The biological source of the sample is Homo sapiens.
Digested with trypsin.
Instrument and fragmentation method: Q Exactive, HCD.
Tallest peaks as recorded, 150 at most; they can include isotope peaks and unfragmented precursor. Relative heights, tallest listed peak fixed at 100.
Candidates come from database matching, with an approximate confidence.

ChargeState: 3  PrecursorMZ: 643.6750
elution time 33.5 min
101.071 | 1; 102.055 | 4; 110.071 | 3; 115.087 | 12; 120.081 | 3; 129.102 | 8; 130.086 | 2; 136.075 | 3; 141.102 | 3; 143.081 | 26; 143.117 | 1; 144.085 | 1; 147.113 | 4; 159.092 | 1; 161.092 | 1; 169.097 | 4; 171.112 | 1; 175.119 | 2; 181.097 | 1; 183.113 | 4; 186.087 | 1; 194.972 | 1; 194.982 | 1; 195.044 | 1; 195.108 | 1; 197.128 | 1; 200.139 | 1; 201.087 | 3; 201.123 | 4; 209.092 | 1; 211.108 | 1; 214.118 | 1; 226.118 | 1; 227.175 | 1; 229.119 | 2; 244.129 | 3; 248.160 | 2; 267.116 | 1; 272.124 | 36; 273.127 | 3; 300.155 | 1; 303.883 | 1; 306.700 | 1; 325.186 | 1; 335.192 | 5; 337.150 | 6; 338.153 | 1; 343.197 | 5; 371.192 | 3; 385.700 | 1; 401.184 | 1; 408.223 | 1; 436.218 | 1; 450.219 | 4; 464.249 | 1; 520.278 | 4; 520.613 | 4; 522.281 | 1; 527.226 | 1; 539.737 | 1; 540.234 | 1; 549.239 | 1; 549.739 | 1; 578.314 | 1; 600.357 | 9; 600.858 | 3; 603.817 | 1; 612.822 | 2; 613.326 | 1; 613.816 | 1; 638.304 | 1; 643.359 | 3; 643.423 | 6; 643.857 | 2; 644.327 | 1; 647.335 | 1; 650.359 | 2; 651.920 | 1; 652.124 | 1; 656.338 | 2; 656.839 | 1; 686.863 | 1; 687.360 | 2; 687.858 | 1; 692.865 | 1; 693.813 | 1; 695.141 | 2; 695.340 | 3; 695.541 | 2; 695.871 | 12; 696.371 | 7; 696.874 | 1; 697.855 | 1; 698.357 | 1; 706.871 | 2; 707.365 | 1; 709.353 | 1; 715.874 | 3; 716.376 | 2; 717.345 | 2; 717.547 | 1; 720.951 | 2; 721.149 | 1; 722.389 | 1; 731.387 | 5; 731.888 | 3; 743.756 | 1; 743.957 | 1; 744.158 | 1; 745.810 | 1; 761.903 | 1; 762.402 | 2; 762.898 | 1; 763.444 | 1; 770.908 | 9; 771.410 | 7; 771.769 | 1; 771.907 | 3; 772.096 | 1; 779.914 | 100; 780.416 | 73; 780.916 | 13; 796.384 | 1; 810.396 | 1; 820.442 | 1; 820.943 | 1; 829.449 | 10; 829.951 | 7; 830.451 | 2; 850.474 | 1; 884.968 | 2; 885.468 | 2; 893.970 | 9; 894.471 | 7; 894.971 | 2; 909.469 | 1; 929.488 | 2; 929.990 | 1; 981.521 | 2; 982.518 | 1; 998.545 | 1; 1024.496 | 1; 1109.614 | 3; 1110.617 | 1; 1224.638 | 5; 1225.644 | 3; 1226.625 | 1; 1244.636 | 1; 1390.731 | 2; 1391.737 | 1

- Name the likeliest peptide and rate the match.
  AAEVPAPIRDLSMKDSTK (99%)

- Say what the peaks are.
  147.113,y1
248.160,y2
335.192,y3
450.219,y4
578.314,y5
709.353,y6
796.384,y7
909.469,y8
1024.496,y9
1390.731,y12
695.871,y12²⁺
731.387,y13²⁺
779.914,y14²⁺
829.449,y15²⁺
893.970,y16²⁺
929.488,y17²⁺
143.081,b2
272.124,b3
371.192,b4
129.102,y1-H2O
130.086,y1-NH3
159.092,y3-H2O²⁺
686.863,y12-H2O²⁺
687.360,y12-NH3²⁺
722.389,y13-H2O²⁺
770.908,y14-H2O²⁺
820.442,y15-H2O²⁺
820.943,y15-NH3²⁺
884.968,y16-H2O²⁺
115.087,a2
244.129,a3
343.197,a4
141.102,int. PA-CO
169.097,int. PA
183.113,int. LS-H2O
197.128,int. VP
201.087,int. AE
201.123,int. LS
211.108,int. EV-H2O
229.119,int. EV
300.155,int. AEV
650.359,int. PAPIRD
102.055,imm E
144.085,b2 iso1
273.127,b3 iso1
687.858,y12-NH3²⁺ iso1
696.371,y12²⁺ iso1
696.874,y12²⁺ iso2
731.888,y13²⁺ iso1
771.410,y14-H2O²⁺ iso1
771.907,y14-H2O²⁺ iso2
780.416,y14²⁺ iso1
780.916,y14²⁺ iso2
829.951,y15²⁺ iso1
830.451,y15²⁺ iso2
885.468,y16-H2O²⁺ iso1
894.471,y16²⁺ iso1
894.971,y16²⁺ iso2
929.990,y17²⁺ iso1
1391.737,y12 iso1

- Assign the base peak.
  The peak at m/z 779.914 is y14²⁺: the last 14 residues (PAPIRDLSMKDSTK), charge 2+.

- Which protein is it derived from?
  Titin (TTN, Q8WZ42), residues 28386 to 28403.

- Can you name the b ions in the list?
  b2, b3 and b4.

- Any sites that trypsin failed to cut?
  The number of missed sites is 2: after R9 and K14.